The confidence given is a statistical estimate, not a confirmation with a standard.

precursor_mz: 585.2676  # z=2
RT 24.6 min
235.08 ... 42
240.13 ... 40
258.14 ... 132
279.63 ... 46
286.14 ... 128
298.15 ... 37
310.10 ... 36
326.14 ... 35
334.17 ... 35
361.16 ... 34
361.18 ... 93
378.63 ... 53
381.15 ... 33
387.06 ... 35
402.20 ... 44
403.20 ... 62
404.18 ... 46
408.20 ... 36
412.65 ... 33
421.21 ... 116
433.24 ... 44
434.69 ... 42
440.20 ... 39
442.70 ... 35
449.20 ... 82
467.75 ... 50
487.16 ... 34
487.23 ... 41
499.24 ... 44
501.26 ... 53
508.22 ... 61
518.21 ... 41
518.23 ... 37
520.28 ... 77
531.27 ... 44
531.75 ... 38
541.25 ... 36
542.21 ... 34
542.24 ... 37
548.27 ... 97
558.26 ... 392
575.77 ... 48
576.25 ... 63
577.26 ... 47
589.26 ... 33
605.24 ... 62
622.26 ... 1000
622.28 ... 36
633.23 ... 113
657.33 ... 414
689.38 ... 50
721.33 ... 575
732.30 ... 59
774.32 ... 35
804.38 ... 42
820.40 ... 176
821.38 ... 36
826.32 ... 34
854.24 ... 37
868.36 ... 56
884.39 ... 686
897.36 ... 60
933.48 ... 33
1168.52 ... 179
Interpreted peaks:
361.18 y3+ +EGR
508.22 y4+ +M(ox)
622.26 y5+ +N
721.33 y6+ +V
361.16 y6++
884.39 y7+ +Y
442.70 y7++
499.24 y8++ +L
286.14 b3+ +N(deam)GL
449.20 b4+ +Y
548.27 b5+ +V
558.26 y5-CH4SO+
605.24 y5-NH3+
657.33 y6-CH4SO+
933.48 y8-CH4SO+
258.14 a3+
421.21 a4+
520.28 a5+
576.25 parent-H2O++
334.17 int. GLY
Candidate: N(deam)GLYVNM(ox)EGR (0.98)
Elemental formula: C48H76N14O18S | Calculated monoisotopic mass: 1168.5183 Da | Explained intensity: 66% | Bonds covered: 6 of 9 | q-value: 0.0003 | Organism: Caulobacter vibrioides | Precursor neutral mass: 1168.521 Da | Residues whose order the peaks leave open: N1-G2, E8-R10

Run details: The material is from Caulobacter vibrioides NA1000. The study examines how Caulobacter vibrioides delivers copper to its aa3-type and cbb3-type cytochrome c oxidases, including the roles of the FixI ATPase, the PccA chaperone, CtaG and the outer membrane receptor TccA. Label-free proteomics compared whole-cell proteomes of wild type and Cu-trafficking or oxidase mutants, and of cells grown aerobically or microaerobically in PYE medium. Sample conditions: strain: NA1000; material: whole cells. The sample was digested using trypsin. The data come from timsTOF Pro.